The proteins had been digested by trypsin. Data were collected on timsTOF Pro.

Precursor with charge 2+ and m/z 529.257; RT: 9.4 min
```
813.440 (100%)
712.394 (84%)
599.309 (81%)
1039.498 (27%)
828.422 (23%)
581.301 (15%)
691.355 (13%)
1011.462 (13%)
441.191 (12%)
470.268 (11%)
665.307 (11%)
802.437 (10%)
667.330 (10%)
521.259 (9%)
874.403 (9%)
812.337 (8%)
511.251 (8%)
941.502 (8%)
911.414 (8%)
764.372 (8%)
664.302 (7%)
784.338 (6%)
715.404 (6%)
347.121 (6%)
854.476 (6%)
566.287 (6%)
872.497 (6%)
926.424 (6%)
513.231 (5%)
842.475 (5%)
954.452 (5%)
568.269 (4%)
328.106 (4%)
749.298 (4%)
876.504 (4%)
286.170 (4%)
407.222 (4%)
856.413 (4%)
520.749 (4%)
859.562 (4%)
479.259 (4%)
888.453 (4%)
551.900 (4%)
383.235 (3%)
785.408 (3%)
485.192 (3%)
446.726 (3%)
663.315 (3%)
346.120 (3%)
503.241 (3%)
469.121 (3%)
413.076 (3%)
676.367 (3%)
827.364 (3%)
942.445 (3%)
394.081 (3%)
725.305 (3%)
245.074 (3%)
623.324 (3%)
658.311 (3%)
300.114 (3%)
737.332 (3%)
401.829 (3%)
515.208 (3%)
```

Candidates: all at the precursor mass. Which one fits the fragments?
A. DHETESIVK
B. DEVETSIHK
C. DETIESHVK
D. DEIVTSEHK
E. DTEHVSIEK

Option C.

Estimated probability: 0.99
Peak identities: b2 245.074, b3-H2O 328.106, b3 346.120, y3 383.235, y7 2+ 407.222, b4-H2O 441.191, y4 470.268, precursor-NH3 2+ 520.749, y5-H2O 581.301, y5 599.309, y6 712.394, a7 784.338, b7 812.337, y7 813.440, b8 911.414